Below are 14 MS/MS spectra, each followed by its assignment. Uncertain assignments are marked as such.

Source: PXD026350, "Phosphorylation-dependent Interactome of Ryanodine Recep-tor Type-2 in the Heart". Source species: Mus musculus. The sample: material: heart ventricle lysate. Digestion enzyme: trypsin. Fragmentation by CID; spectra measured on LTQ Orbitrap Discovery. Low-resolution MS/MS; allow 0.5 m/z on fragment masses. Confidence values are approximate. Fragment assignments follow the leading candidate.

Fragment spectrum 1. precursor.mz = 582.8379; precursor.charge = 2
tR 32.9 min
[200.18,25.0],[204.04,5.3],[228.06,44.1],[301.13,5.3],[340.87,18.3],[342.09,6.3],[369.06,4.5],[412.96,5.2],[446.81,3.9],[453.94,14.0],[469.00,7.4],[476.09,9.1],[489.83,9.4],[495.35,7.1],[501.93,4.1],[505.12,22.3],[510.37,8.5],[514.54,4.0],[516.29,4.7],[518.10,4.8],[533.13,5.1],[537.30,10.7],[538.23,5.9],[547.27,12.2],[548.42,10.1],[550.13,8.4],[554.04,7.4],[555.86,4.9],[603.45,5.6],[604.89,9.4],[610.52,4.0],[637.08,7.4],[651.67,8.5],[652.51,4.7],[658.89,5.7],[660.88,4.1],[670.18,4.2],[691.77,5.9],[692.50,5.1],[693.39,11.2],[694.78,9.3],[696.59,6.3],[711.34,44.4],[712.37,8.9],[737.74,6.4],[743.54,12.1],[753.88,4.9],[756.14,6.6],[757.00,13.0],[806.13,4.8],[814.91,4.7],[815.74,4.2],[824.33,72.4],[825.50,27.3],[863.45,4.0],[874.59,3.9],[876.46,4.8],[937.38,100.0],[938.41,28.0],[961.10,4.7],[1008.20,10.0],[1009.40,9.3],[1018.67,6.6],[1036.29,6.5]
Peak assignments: 204.04 y2, 495.35 y4, 711.34 y6, 824.33 y7, 937.38 y8, 1008.20 y9, 505.12 y9++, 228.06 b2, 340.87 b3, 453.94 b4, 670.18 b6, 200.18 a2, 712.37 y6 13C, 825.50 y7 13C, 938.41 y8 13C
What it could be:
1. (cam)-VAIIESYKGK, favoured

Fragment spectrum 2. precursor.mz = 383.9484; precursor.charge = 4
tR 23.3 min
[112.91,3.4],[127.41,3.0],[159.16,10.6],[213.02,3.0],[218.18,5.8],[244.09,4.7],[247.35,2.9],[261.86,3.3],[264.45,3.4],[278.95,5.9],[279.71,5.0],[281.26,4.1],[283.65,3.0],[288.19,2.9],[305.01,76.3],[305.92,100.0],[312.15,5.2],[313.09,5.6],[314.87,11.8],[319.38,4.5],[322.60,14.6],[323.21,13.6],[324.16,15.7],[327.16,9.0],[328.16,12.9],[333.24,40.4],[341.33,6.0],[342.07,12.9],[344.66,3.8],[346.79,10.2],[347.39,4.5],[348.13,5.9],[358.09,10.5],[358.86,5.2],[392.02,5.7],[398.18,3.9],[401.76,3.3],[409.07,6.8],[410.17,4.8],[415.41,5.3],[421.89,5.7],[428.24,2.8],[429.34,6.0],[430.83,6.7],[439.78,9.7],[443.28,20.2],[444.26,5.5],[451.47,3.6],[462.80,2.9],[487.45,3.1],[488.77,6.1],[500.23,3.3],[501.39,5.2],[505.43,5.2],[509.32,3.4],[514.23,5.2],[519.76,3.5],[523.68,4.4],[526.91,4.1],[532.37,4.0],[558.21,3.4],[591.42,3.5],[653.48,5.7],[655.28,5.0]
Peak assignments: 333.24 y3, 314.87 y6++, 358.09 y7++, 439.78 y8++, 443.28 b3, 655.28 b5, 328.16 b5++, 305.92 y6-H2O++, 444.26 b3 13C
What it could be:
1. (cam)-RTKPDYSTGHSAR, uncertain
2. RTK(cam)PDYSTGHSAR, outside chance

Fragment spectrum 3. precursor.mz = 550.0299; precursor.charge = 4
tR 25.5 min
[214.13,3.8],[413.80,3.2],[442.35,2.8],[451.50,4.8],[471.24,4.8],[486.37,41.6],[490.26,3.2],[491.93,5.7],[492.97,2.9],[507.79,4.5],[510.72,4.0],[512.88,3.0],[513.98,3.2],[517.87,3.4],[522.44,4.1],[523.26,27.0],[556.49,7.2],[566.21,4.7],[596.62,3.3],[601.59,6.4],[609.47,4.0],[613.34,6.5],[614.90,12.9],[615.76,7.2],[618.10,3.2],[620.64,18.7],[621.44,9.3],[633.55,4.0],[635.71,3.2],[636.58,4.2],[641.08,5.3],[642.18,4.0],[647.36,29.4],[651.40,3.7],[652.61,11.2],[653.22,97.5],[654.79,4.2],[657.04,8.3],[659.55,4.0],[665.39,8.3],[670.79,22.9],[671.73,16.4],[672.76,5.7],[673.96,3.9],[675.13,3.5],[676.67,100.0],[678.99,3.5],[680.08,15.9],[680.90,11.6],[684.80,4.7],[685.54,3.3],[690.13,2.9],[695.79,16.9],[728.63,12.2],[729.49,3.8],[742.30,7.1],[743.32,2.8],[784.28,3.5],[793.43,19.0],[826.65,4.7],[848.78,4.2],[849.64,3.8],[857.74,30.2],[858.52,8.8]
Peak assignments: -
What it could be: not identified

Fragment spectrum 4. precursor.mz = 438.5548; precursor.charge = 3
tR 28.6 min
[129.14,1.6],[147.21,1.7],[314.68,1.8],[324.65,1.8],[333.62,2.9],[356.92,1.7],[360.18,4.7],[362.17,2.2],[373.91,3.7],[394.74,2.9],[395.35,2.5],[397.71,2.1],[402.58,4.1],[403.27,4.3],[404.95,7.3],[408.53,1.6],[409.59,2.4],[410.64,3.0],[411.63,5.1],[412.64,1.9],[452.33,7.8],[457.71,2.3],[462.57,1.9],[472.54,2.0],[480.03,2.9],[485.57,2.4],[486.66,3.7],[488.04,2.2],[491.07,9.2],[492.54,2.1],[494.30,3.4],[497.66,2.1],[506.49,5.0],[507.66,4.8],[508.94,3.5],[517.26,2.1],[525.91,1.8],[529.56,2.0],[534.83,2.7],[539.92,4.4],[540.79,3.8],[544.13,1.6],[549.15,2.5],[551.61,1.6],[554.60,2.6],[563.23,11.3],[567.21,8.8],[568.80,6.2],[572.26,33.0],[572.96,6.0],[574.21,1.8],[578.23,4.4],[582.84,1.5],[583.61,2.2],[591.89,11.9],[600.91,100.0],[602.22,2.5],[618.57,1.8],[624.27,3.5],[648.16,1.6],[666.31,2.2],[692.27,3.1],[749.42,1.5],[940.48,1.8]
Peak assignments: 452.33 y4, 567.21 y5, 666.31 y6, 333.62 y6++, 572.26 y10++, 563.23 y10-H2O++
What it could be:
1. (cam)-IGEKYVDM(ox)SAK, outside chance
2. IGEK(cam)YVDM(ox)SAK, outside chance
3. IGE(cam)KYVDM(ox)SAK, outside chance

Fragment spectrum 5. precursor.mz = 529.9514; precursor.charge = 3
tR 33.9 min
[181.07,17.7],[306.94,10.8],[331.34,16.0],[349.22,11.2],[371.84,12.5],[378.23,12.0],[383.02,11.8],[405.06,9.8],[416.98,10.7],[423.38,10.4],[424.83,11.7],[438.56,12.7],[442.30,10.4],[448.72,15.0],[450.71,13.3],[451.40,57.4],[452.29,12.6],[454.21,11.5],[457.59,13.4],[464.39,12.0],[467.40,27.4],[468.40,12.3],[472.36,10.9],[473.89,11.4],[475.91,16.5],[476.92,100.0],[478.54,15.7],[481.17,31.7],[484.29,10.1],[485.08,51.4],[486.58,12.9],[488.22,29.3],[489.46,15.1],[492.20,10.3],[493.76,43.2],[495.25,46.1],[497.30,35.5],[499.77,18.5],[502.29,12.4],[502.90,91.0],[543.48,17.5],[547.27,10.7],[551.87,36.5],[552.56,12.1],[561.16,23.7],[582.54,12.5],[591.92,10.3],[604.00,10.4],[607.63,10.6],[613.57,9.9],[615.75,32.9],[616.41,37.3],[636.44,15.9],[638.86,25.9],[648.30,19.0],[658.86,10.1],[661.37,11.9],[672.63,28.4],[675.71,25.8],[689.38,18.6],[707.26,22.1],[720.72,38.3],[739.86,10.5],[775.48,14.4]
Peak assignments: 467.40 y3, 661.37 y4, 775.48 y5, 495.25 y7++, 551.87 y8++, 615.75 y9++, 672.63 y10++, 720.72 y11++, 481.17 y11+++, 464.39 b8++, 707.26 b11++
What it could be:
1. M(ox)PLKLLTNH(cam)YER, favoured

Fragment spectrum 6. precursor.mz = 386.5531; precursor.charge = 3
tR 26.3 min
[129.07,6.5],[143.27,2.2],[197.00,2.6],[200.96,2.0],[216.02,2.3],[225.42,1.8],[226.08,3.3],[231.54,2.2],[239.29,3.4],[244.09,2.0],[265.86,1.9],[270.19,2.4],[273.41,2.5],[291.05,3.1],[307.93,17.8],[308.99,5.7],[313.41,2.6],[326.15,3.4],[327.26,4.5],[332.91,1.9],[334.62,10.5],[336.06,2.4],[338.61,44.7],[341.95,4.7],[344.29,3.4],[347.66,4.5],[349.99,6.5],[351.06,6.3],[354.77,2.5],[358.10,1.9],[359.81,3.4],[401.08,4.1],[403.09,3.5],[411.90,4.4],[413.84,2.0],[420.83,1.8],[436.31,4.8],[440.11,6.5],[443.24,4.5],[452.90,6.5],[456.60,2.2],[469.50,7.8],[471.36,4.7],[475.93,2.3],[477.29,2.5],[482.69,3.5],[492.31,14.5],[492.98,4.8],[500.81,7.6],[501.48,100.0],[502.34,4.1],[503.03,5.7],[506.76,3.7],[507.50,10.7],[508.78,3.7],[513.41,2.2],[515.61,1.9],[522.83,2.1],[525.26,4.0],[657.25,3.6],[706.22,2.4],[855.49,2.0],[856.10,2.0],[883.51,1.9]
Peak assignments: 452.90 y8++, 501.48 y9++, 334.62 y9+++, 401.08 b3, 883.51 b8, 492.31 y9-H2O++
What it could be:
1. (cam)-VPM(ox)TPGVKQK, outside chance

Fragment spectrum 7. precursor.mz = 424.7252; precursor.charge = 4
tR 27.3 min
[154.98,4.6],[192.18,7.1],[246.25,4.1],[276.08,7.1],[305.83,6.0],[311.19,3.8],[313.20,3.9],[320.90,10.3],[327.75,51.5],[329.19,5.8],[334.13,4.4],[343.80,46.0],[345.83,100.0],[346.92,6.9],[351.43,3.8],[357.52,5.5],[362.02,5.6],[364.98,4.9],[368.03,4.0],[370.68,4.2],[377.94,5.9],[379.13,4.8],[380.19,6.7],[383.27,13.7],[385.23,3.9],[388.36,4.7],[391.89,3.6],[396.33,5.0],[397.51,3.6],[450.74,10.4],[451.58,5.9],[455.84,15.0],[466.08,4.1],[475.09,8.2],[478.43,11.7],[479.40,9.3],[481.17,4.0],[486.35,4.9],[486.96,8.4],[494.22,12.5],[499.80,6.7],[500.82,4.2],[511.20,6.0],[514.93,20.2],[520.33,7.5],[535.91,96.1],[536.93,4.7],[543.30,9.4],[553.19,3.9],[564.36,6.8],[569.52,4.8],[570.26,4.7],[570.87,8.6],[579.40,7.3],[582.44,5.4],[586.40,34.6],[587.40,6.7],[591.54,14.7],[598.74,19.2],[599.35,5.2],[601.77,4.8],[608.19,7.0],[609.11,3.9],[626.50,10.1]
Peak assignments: 246.25 y2, 626.50 y5, 455.84 y9++, 494.22 b4, 450.74 b8++, 535.91 b10++
What it could be:
1. RTVHYEGGAVSVH(cam)AR, outside chance
2. RTVHYE(cam)GGAVSVHAR, outside chance

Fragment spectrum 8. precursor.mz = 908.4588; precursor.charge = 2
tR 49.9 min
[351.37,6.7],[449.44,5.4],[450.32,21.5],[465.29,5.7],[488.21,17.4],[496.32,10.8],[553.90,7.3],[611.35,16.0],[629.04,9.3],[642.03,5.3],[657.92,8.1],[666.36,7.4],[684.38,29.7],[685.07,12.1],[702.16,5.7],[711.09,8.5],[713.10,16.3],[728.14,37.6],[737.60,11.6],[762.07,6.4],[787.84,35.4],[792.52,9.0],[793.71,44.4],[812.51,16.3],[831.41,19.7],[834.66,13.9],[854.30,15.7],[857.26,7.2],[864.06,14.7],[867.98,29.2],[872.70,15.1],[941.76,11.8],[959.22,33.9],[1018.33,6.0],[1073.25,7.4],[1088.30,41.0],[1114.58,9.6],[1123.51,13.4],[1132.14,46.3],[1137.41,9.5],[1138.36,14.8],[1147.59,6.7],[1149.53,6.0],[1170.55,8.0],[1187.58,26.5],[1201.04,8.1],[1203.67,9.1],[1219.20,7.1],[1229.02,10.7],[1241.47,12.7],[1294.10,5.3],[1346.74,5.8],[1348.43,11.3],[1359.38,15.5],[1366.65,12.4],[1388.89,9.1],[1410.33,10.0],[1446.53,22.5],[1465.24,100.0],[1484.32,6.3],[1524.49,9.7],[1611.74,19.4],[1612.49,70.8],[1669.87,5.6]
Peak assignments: 684.38 y6, 831.41 y7, 959.22 y8, 1088.30 y9, 1187.58 y10, 1359.38 y12, 1446.53 y13, 787.84 y14++, 629.04 b6, 728.14 b7, 857.26 b8, 1132.14 b10, 1219.20 b11, 1366.65 b12, 1465.24 b13, 1612.49 b14, 1241.47 y11-NH3, 711.09 b7-NH3, 1348.43 b12-H2O
What it could be:
1. (cam)-ALQSTAVEQFSM(ox)VFGK, favoured

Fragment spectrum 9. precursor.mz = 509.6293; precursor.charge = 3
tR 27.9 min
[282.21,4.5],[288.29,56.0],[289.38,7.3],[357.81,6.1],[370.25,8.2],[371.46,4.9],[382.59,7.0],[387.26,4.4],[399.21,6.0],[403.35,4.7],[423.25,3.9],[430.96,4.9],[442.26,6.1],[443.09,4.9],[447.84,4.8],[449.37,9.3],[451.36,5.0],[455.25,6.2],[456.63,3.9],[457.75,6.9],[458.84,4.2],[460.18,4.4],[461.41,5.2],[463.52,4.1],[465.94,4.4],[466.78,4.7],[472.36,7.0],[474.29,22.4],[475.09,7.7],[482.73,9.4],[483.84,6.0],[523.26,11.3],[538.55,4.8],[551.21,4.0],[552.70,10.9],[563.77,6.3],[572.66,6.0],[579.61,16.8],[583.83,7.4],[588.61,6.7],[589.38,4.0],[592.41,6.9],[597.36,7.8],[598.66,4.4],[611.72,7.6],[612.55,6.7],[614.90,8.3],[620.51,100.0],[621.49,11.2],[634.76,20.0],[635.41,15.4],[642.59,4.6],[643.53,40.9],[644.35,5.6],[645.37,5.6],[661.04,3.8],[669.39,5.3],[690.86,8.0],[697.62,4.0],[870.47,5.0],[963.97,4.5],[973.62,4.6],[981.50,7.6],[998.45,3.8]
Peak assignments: 288.29 y2, 460.18 y3, 973.62 y8, 523.26 y9++, 579.61 y10++, 643.53 y11++, 370.25 b3, 620.51 b11++, 634.76 y11-H2O++ or y11-NH3++
What it could be:
1. LKQLAAEQGKD(cam)IR, uncertain
2. LKQLAAEQGK(cam)DIR, outside chance

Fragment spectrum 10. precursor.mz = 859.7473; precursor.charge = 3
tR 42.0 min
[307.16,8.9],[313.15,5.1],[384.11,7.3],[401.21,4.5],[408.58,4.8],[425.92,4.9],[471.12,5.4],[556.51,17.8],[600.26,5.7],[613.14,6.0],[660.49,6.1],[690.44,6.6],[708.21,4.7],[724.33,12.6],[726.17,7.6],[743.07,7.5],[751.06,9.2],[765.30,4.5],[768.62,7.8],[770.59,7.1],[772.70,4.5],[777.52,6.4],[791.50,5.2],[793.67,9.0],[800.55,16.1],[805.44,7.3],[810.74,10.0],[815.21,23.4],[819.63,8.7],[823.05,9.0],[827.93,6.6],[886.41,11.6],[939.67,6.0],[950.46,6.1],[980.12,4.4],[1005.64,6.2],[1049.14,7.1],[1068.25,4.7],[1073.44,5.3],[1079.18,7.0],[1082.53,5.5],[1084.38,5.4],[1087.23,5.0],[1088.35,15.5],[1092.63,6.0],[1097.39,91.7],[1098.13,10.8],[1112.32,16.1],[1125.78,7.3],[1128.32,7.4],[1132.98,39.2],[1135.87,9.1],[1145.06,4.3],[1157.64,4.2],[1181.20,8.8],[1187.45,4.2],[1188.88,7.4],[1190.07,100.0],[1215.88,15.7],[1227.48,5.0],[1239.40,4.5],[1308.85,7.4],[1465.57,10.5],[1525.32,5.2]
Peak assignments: 307.16 y2, 815.21 y6, 886.41 y7, 1112.32 y9, 556.51 y9++, 1227.48 y10, 1049.14 y17++, 1097.39 y18++, 1132.98 y19++, 1190.07 y20++, 793.67 y20+++, 1239.40 y21++, 313.15 b3, 384.11 b4, 1465.57 b13, 1135.87 b20++, 1215.88 b21++, 1088.35 y18-H2O++, 1181.20 y20-H2O++, 724.33 b7-NH3 or b13-H2O++
What it could be:
1. VVNAPIFH(cam)VNSDDPEAVM(ox)YVC(cam)K, uncertain
2. VVNAPIFHVNSD(cam)DPEAVM(ox)YVC(cam)K, outside chance

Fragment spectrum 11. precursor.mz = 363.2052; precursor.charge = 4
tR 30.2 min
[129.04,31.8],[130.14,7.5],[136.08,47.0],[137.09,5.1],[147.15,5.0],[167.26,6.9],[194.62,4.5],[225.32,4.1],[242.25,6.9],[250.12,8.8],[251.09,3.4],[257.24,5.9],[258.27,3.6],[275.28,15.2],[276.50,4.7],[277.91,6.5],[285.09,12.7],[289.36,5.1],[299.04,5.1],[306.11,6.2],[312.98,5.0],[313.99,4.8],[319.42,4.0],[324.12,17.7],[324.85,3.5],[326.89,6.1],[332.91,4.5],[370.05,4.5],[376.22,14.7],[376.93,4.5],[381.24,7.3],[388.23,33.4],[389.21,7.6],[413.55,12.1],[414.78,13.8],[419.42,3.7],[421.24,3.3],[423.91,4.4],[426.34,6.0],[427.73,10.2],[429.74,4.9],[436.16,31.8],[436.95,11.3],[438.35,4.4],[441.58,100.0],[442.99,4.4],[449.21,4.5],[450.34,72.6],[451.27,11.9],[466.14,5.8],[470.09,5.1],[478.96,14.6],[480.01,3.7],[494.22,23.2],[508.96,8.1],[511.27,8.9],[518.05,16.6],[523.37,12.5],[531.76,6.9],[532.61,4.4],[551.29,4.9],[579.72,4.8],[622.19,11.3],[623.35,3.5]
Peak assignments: 147.15 y1, 275.28 y2, 388.23 y3, 551.29 y4, 414.78 y6++, 478.96 y7++, 376.22 y9+++, 324.12 b2, 494.22 b4, 622.19 b5, 450.34 b7++, 531.76 b8++, 129.04 y1-H2O, 306.11 b2-H2O, 136.08 immonium Y, 389.21 y3 13C, 623.35 b5 13C
What it could be:
1. (cam)-HEGLKNYYLKK, uncertain
2. H(cam)EGLKNYYLKK, outside chance
3. HE(cam)GLKNYYLKK, outside chance

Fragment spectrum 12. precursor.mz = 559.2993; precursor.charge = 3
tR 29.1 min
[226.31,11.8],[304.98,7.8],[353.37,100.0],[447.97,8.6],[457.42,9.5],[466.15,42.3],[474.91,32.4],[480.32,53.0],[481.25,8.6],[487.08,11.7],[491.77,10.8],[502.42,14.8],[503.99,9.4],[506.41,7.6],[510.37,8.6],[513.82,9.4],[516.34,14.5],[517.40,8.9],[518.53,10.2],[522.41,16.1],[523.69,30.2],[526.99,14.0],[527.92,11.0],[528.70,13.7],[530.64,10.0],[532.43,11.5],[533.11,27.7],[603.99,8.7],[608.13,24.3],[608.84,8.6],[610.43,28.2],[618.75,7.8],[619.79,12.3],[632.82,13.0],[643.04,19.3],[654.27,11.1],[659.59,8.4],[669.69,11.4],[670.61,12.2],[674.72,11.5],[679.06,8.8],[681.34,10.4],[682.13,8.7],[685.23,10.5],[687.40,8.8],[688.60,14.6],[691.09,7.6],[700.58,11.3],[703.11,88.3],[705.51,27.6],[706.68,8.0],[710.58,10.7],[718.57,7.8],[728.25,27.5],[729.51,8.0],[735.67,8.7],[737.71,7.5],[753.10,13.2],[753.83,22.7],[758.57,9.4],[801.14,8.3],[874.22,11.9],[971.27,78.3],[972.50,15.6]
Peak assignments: 480.32 y4, 608.13 y5, 353.37 y6++, 474.91 y8++, 532.43 y9++, 610.43 y11++, 703.11 y13++, 728.25 b7, 971.27 b9, 481.25 y4 13C
What it could be:
1. (cam)-LTGKGVDQDPKGTFR, probable
PTMs: carbamidomethylation on the N-terminus
Calculated monoisotopic mass: 1674.8689 Da
Error: +4.3 ppm

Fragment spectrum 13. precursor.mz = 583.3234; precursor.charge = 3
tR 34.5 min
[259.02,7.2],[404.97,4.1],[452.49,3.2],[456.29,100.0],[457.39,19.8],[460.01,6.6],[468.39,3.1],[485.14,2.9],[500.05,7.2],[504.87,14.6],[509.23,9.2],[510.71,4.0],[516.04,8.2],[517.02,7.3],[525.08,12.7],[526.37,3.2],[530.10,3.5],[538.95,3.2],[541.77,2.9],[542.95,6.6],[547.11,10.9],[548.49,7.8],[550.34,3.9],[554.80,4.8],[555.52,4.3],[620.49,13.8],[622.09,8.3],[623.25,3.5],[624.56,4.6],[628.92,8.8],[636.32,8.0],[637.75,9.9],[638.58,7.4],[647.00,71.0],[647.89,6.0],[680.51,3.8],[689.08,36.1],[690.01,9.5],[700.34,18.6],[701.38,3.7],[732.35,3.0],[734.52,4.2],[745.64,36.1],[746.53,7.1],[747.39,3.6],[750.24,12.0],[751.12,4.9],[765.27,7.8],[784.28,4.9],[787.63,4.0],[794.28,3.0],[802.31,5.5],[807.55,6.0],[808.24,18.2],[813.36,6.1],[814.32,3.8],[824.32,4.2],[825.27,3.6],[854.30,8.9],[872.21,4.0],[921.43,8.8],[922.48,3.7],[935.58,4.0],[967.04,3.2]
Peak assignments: 456.29 y4, 700.34 y6, 813.36 y7, 620.49 y11++, 689.08 y12++, 745.64 y13++, 259.02 b2, 509.23 b4, 750.24 b6, 935.58 b8, 468.39 b8++, 525.08 b9++, 647.00 b11++, 732.35 b6-H2O, 516.04 b9-H2O++, 637.75 b11-H2O++, 457.39 y4 13C, 701.38 y6 13C, 751.12 b6 13C, 814.32 y7 13C
What it could be:
1. (cam)-SNIHLQGKLEDPAIR, favoured

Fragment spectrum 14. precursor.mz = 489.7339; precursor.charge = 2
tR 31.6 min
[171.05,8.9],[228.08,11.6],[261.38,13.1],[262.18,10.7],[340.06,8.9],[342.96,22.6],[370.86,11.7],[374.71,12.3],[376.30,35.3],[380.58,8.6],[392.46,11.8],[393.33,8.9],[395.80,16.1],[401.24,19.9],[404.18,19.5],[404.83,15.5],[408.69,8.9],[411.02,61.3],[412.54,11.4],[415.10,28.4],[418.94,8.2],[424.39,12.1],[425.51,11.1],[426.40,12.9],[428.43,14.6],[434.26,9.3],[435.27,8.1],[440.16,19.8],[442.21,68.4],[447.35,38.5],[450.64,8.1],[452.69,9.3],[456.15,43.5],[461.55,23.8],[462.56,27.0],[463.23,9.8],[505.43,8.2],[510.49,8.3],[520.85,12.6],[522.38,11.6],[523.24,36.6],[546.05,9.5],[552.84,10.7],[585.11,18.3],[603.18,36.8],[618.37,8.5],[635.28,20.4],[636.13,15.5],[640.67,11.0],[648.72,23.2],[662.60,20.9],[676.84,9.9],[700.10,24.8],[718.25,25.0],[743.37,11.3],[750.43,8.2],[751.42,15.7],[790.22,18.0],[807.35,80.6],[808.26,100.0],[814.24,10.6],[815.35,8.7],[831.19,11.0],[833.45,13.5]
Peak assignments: 523.24 y4, 751.42 y6, 808.26 y7, 404.83 y7++, 171.05 b2, 228.08 b3, 342.96 b4, 456.15 b5, 603.18 b6, 718.25 b7, 585.11 b6-H2O, 814.24 b8-H2O, 376.30 y3 or y6++
What it could be:
1. GLGDIM(ox)N(deam)NK, favoured
2. GLGDIM(ox)NN(deam)K, outside chance